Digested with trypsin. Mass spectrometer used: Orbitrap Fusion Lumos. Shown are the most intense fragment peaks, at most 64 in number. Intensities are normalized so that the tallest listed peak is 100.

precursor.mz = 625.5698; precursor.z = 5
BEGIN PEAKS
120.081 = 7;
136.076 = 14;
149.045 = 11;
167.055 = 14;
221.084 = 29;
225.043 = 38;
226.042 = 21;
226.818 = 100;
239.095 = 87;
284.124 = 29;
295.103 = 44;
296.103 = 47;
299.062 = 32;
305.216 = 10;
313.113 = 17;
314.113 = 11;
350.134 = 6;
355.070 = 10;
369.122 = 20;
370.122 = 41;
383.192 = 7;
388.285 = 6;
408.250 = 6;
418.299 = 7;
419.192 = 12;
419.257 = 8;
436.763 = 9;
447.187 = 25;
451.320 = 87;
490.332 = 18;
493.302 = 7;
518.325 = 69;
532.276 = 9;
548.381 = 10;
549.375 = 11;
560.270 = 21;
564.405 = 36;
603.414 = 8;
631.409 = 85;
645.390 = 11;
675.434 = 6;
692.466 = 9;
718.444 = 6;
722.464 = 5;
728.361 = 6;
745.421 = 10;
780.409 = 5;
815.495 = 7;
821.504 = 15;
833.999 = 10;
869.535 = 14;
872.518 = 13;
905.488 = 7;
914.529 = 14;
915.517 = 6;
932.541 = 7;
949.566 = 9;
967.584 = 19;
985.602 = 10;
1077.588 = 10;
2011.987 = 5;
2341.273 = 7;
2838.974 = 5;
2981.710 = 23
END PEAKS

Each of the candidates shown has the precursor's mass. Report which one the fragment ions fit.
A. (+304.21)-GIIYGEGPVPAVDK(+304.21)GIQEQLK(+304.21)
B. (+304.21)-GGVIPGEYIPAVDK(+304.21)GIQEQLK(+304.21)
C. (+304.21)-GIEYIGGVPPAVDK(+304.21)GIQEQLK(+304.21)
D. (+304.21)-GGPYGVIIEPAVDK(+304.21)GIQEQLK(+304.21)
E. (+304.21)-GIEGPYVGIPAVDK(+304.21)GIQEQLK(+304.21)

Candidate B.

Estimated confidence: 99%
Fragment annotation: Y immonium (136.076); internal PGE (284.124); tag ion (305.216); internal GEY (350.134); internal PAVD (383.192); b2 (419.257); internal PGEY (447.187); y1 (451.320); a3 (490.332); b3 (518.325); internal PGEYI (560.270); y2 (564.405); a4 (603.414); b4 (631.409); y12^3 (645.390); y3-NH3 (675.434); y3 (692.466); internal AVDK(+304.21) (718.444); internal PAVDK(+304.21) (815.495); y4 (821.504); y9^2 (833.999); internal PAVDK(+304.21)G (872.518); b7 (914.529); y5-NH3 (932.541); y5 (949.566); y12^2 (967.584); b8 (1077.588)